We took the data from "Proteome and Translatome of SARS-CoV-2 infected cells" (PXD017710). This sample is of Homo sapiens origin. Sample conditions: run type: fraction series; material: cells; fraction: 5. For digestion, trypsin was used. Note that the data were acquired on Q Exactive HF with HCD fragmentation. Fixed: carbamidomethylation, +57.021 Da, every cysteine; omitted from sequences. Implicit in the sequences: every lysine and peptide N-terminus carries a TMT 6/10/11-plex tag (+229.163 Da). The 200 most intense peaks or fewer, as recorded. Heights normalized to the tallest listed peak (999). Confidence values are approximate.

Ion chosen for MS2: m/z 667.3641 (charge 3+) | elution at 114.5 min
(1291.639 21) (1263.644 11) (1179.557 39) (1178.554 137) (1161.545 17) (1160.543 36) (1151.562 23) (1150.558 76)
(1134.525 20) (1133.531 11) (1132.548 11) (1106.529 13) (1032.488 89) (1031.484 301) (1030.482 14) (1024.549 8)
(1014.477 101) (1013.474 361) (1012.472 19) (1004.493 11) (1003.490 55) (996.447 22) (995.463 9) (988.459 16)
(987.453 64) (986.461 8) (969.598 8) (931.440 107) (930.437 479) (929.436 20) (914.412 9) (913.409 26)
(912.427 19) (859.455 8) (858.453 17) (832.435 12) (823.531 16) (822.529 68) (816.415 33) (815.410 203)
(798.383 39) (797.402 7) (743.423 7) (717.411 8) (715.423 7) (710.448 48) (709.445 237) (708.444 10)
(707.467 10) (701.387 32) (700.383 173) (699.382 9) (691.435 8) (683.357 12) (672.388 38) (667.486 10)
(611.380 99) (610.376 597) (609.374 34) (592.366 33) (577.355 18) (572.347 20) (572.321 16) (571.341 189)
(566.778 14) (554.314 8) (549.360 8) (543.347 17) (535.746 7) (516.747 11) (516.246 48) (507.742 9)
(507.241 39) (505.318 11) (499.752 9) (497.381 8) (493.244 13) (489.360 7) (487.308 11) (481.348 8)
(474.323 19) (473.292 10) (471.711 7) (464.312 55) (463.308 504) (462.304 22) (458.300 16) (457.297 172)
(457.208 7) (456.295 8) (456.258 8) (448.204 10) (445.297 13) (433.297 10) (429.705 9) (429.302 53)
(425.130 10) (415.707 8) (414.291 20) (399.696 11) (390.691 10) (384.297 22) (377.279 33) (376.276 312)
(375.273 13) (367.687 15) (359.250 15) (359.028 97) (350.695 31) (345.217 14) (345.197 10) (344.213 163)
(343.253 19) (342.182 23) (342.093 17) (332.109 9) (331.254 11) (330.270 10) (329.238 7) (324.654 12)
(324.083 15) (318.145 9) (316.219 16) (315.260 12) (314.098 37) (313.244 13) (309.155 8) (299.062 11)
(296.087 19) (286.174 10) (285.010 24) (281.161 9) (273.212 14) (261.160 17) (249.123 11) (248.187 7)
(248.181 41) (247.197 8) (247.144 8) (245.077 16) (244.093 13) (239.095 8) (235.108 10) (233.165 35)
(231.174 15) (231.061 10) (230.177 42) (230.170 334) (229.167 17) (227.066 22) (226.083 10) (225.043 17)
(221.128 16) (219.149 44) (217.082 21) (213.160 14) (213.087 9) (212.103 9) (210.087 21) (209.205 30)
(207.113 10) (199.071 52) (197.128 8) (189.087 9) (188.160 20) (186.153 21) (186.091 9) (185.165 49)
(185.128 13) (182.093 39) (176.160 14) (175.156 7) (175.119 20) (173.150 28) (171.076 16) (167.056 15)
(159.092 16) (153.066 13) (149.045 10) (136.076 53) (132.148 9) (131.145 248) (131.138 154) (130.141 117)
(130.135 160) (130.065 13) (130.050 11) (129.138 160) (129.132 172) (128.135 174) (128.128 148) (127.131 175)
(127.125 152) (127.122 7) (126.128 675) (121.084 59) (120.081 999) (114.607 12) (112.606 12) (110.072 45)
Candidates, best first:
1. NLNEDDTFLVFSK 0.99
Mods: only the fixed ones; Molecular formula: C85[13C]8H144N18[15N]2O28; Error: +1.8 ppm; Bond coverage: 12 of 12; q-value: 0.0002; From protein: Neurolysin, mitochondrial (NLN, Q9BYT8); Protein positions: 205-217; Protein's organism: Homo sapiens; Order taken from the database: none
Marked peaks:
mz,ion
120.081,imm F
121.084,imm F isotope
126.128,reporter ion
127.122,reporter ion
127.125,reporter ion
127.131,reporter ion
128.128,reporter ion
128.135,reporter ion
129.132,reporter ion
129.138,reporter ion
130.135,reporter ion
130.141,reporter ion
131.138,reporter ion
131.145,reporter ion
132.148,reporter ion isotope
185.165,int(LV-CO)
189.087,int(DT-CO)
199.071,int(DT-H2O)
207.113,int(FS-CO)
213.160,int(LV)
217.082,int(DT)
219.149,int(VF-CO)
221.128,int(TF-CO)
226.083,int(NE-H2O)
227.066,int(ED-H2O)
230.170,tag ion
231.061,int(DD)
231.174,tag ion isotope
233.165,int(FL-CO)
235.108,int(FS)
244.093,int(NE)
245.077,int(ED)
247.144,int(VF)
249.123,int(TF)
261.160,int(FL)
314.098,int(DDT-H2O)
316.219,a1
332.109,int(DDT)
344.213,b1
345.217,b1 isotope
359.250,y1-NH3
376.276,y1
377.279,y1 isotope
429.302,a2
445.297,y2-H2O
457.297,b2
458.300,b2 isotope
463.308,y2
464.312,y2 isotope
543.347,a3
554.314,b3-NH3
571.341,b3
572.347,b3 isotope
592.366,y3-H2O
610.376,y3
611.380,y3 isotope
672.388,a4
683.357,b4-NH3
691.435,y4-H2O
700.383,b4
701.387,b4 isotope
709.445,y4
710.448,y4 isotope
797.402,b5-H2O
798.383,b5-NH3
815.410,b5
816.415,b5 isotope
822.529,y5
823.531,y5 isotope
912.427,b6-H2O
913.409,b6-NH3
914.412,b6-NH3 isotope
930.437,b6
931.440,b6 isotope
969.598,y6
1003.490,a7
1004.493,a7 isotope
1013.474,b7-H2O
1014.477,b7-H2O isotope
1031.484,b7
1032.488,b7 isotope
1150.558,a8
1151.562,a8 isotope
1160.543,b8-H2O
1161.545,b8-H2O isotope
1178.554,b8
1179.557,b8 isotope
1263.644,a9
1291.639,b9